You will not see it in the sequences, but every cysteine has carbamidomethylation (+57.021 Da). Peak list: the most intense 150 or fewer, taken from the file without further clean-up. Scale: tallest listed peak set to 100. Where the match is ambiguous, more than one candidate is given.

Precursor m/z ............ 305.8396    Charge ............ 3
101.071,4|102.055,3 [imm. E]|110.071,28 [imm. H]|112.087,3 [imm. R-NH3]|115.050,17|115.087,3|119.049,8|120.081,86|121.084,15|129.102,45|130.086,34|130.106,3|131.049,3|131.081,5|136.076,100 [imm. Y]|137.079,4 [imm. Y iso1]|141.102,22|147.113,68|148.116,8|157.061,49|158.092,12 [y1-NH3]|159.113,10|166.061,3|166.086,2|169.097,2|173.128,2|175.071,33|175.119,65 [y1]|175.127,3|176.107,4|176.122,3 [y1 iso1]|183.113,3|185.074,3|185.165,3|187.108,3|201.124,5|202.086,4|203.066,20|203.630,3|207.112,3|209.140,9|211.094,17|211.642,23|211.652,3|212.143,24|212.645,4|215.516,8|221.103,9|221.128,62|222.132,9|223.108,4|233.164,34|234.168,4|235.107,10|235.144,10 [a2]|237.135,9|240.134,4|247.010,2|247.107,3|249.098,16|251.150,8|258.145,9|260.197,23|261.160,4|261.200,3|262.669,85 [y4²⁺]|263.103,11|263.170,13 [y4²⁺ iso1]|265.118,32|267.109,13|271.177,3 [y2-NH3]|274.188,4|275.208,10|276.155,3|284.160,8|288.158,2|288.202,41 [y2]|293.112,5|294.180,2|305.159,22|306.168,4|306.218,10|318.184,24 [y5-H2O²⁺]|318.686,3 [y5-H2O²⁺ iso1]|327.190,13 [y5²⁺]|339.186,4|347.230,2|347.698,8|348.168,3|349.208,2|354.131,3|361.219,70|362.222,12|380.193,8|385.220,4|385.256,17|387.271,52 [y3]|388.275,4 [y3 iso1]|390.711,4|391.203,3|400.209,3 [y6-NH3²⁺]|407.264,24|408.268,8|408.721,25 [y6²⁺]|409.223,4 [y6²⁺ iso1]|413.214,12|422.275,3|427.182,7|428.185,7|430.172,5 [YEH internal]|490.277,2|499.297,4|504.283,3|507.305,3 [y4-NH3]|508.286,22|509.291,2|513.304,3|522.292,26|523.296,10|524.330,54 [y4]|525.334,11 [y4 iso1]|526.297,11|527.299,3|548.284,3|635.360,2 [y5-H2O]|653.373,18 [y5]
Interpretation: VYEHVLR
How sure: very strong
Other contenders: none
Monoisotopic mass: 914.4974 Da; Precursor error: -0.5 ppm; Explained intensity: 33%; Backbone bonds with an ion: 6 of 6; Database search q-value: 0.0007; Order taken from the database: none

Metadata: Protease used: trypsin. Acquired on Q Exactive HF.